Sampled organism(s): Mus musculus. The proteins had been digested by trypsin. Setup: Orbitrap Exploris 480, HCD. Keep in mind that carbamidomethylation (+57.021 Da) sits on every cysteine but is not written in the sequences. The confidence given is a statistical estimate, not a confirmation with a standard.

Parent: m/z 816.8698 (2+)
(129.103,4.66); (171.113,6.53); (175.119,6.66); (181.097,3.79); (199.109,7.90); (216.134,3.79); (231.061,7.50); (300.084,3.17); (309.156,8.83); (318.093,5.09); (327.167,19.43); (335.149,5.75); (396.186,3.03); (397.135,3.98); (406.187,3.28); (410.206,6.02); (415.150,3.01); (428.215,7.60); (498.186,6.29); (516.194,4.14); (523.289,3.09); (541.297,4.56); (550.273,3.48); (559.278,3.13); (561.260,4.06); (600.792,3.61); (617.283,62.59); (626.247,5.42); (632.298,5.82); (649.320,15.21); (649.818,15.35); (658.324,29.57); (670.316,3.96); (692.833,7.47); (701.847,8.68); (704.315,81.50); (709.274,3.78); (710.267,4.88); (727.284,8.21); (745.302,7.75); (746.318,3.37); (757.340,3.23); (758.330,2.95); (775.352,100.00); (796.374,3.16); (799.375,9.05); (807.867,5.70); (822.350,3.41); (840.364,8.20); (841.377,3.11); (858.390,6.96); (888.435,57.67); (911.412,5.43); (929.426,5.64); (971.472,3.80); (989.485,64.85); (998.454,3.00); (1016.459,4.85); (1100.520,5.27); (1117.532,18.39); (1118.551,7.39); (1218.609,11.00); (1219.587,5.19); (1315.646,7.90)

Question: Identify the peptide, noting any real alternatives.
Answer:
1. DDSPTQTLASPNACR (confident, 99%)

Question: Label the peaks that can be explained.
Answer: {"y7": 775.35, "y6": 704.32, "y9": 989.49, "y5": 617.28, "y8": 888.44, "y12++": 658.32, "int. PTQ": 327.17, "y10": 1117.53, "y12-NH3++": 649.82, "y12-H2O++": 649.32, "y11": 1218.61, "int. PTQ-H2O": 309.16, "y13++": 701.85, "b7-H2O": 727.28, "b8-H2O": 840.36, "int. PT": 199.11, "y12": 1315.65, "b7": 745.30, "int. PTQT": 428.22, "b2": 231.06, "y13-H2O++": 692.83, "b8": 858.39, "y1": 175.12, "int. PT-CO": 171.11, "b5-H2O": 498.19, "y2": 335.15, "prec-H2O++": 807.87, "b9": 929.43, "b9-H2O": 911.41, "b6-H2O": 626.25, "y10-NH3": 1100.52, "b3": 318.09, "b10": 1016.46, "int. PTQTL": 541.30, "b5": 516.19, "b4-H2O": 397.14, "y9-H2O": 971.47, "int. PT-H2O": 181.10, "y11-H2O++": 600.79, "y10-H2O++": 550.27, "y3": 406.19, "y7-H2O": 757.34, "b3-H2O": 300.08, "y10++": 559.28, "b4": 415.15, "b10-H2O": 998.45, "y7-NH3": 758.33}

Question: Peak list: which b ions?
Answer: b2, b3, b4, b5, b7, b8, b9 and b10.

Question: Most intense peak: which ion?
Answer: You are looking at y7 at m/z 775.352, which corresponds to the last 7 residues (ASPNACR), charge 1+.

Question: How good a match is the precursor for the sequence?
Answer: The theoretical m/z is 816.8678, which gives an error of +2.5 ppm.

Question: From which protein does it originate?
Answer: TBC1 domain family member 15 (Tbc1d15, Q9CXF4), residues 653 to 667.